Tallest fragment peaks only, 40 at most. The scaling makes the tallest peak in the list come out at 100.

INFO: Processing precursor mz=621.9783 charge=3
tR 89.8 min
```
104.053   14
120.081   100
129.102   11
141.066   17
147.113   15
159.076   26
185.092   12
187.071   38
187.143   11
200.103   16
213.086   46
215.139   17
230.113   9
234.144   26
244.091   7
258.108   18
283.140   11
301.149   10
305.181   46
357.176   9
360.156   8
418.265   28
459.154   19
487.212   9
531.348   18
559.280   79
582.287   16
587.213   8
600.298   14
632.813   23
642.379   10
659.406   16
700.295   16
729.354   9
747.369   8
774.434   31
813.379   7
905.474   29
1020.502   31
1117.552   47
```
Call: GEAQTLFPDMDQLIASK (confident)
Elemental formula: C81H130N20O28S
Share of listed intensity explained: 97%
Backbone bonds with an ion: 14 of 16
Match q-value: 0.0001
Protein: Uncharacterized protein (AXG93_2294s1090, A0A176WFB3)
Organism: Marchantia polymorpha
Fragment assignments:
```
104.053   14 "M immonium"
120.081   100 "F immonium"
129.102   11 "y(1)-18"
141.066   17 "?"
147.113   15 "y(1)"
159.076   26 "a(2)"
185.092   12 "internal PD-28"
187.071   38 "b(2)"
187.143   11 "internal TL-28"
200.103   16 "internal AQ"
213.086   46 "internal PD"
215.139   17 "internal TL"
230.113   9 "a(3)"
234.144   26 "y(2)"
244.091   7 "internal DQ"
258.108   18 "b(3)"
283.140   11 "internal AQT-18"
301.149   10 "internal AQT"
305.181   46 "y(3)"
357.176   9 "internal DQL"
360.156   8 "internal FPD"
418.265   28 "y(4)"
459.154   19 "internal PDMD"
487.212   9 "b(5)"
531.348   18 "y(5)"
559.280   79 "y(10)^2"
582.287   16 "b(6)-18"
587.213   8 "internal PDMDQ"
600.298   14 "b(6)"
632.813   23 "y(11)^2"
642.379   10 "y(6)-17"
659.406   16 "y(6)"
700.295   16 "internal PDMDQL"
729.354   9 "b(7)-18"
747.369   8 "b(7)"
774.434   31 "y(7)"
813.379   7 "?"
905.474   29 "y(8)"
1020.502   31 "y(9)"
1117.552   47 "y(10)"
```

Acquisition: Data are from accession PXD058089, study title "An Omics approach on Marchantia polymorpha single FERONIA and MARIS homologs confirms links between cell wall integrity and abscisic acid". The specimen is from Marchantia polymorpha. Conditions of this sample: run type: fraction series; material: thallus with rhizoids; pooled conditions: Tak-1, Tak-2, Mpfer-1, Mpmri-1; extract: strong cation exchange fractionation; fraction: SCX fraction 6. Enzymatic digestion was performed using trypsin. Spectra from Q Exactive Plus, fragmentation method HCD.